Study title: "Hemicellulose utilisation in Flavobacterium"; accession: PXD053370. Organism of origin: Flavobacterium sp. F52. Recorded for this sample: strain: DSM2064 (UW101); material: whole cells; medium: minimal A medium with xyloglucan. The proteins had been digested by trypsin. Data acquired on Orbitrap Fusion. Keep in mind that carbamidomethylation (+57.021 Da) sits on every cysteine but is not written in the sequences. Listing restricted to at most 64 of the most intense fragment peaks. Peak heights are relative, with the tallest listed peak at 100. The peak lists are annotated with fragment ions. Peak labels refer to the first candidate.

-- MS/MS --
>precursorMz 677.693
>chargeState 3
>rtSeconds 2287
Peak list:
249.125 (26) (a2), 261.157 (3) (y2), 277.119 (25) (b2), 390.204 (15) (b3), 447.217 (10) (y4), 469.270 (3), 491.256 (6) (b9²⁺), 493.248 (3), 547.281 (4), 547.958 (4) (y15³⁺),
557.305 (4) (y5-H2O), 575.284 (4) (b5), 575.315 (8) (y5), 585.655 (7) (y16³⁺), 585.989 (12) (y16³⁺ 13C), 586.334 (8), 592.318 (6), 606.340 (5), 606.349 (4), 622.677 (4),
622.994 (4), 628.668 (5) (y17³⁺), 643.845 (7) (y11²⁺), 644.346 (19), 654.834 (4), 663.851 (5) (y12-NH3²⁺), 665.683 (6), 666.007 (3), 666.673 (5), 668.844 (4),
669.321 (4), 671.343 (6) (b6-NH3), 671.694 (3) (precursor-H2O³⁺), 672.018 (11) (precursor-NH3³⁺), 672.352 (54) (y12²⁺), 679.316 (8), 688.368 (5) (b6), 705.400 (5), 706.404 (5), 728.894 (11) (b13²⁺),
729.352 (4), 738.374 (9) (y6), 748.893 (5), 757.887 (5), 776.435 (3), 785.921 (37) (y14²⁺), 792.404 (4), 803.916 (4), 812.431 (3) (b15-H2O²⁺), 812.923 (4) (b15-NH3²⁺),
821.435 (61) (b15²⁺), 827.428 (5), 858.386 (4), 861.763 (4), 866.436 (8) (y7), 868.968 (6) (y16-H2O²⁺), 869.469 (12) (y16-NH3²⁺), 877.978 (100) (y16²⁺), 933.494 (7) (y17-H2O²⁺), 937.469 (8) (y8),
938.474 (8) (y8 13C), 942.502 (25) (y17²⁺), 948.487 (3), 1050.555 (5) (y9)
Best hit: FELANIGHVIAQYKGENK
Estimated confidence: 99%
Modified residues: none | Chemical formula: C92H143N25O27 | Explained intensity: 78% | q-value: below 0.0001 | Precursor neutral mass: 2030.057 Da